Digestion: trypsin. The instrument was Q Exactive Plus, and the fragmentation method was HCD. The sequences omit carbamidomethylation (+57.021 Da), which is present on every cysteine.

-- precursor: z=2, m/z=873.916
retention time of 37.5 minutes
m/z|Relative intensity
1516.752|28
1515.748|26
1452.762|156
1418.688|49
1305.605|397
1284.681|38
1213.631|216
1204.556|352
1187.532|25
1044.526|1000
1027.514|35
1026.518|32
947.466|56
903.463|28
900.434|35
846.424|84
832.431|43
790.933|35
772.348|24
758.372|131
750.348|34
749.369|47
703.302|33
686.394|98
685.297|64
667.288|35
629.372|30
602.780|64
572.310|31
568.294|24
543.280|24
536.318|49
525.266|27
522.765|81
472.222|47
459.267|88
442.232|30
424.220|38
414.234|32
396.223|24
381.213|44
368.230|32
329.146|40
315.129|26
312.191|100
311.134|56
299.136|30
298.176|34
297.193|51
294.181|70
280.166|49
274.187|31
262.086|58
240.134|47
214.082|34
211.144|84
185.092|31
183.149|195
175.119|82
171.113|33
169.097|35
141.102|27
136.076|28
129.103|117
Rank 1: GSSPITCPTCGGIGQVR - 0.99
Mods: only the fixed ones
Elemental formula: C70H119N23O25S2
Monoisotopic mass: 1745.8189 Da
Explained intensity: 76%
Stretches of unproven order: G1-S3, G12-I13, G14-Q15
Marked peaks: 175.119 [y1] | 274.187 [y2] | 459.267 [y4] | 629.372 [y6] | 686.394 [y7] | 846.424 [y8] | 947.466 [y9] | 1044.526 [y10] | 522.765 [y10²⁺] | 1204.556 [y11] | 602.780 [y11²⁺] | 1305.605 [y12] | 1418.688 [y13] | 1515.748 [y14] | 758.372 [y14²⁺] | 329.146 [b4] | 442.232 [b5] | 543.280 [b6] | 703.302 [b7] | 1026.518 [y10-H2O] | 1187.532 [y11-NH3] | 749.369 [y14-H2O²⁺] | 214.082 [b3-H2O] | 311.134 [b4-H2O] | 424.220 [b5-H2O] | 525.266 [b6-H2O] | 685.297 [b7-H2O] | 414.234 [a5] | 171.113 [GI internal] | 183.149 [PI-CO internal] | 185.092 [SP internal] | 211.144 [PI internal] | 262.086 [TC internal] | 280.166 [SPI-H2O internal] | 294.181 [PIT-H2O internal] | 298.176 [SPI internal] | 312.191 [PIT internal] | 472.222 [PITC internal] | 1027.514 [y10-H2O isotope] | 1516.752 [y14 isotope]